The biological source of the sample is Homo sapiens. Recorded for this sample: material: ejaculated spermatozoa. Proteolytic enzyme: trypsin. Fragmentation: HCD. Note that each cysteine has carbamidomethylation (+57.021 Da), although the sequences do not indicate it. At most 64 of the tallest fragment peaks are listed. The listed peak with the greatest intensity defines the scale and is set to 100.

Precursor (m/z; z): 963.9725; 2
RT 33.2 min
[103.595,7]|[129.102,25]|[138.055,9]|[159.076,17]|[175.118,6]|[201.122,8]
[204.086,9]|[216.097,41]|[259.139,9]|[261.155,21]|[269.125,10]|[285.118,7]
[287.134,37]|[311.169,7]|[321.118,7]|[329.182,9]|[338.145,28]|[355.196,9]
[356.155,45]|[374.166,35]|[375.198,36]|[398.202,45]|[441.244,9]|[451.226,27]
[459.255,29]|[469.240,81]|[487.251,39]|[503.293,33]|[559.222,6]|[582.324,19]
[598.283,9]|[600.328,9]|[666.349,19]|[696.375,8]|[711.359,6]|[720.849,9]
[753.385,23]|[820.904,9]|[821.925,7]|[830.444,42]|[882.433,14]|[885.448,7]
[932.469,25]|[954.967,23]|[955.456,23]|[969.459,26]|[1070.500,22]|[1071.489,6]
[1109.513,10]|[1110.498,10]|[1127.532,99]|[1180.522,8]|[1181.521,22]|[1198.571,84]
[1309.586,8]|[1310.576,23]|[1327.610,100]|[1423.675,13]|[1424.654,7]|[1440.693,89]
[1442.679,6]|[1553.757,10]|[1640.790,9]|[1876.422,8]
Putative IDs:
1. SAGASIIEAGTSESYKNNK | 0.99
PTMs: none
Formula: C80H131N23O32
Calculated monoisotopic mass: 1925.9330 Da
Mass error: -1.3 ppm
Intensity explained: 78%
Bonds covered: 16 of 18
Protein match: SUN domain-containing protein 3 (SUN3, Q8TAQ9)
Location: 191-209
Organism: Homo sapiens
Precursor neutral mass: 1925.930 Da
Annotated peaks:
129.102,y1-H2O
159.076,b2
201.122,internal SI
216.097,b3
259.139,a4
261.155,y2
269.125,b4-H2O
287.134,b4
329.182,internal GASI
356.155,b5-H2O
374.166,b5
375.198,y3
459.255,a6
469.240,b6-H2O
487.251,b6
503.293,y4
582.324,b7-H2O
600.328,b7
666.349,y5
711.359,b8-H2O
720.849,y13 2+
753.385,y6
820.904,y15 2+
882.433,y7
954.967,prec-H2O 2+
955.456,prec-NH3 2+
969.459,y8
1070.500,y9
1109.513,y10-H2O
1110.498,y10-NH3
1127.532,y10
1198.571,y11
1309.586,y12-H2O
1310.576,y12-NH3
1327.610,y12
1423.675,y13-NH3
1424.654,b15
1440.693,y13
1553.757,y14
1640.790,y15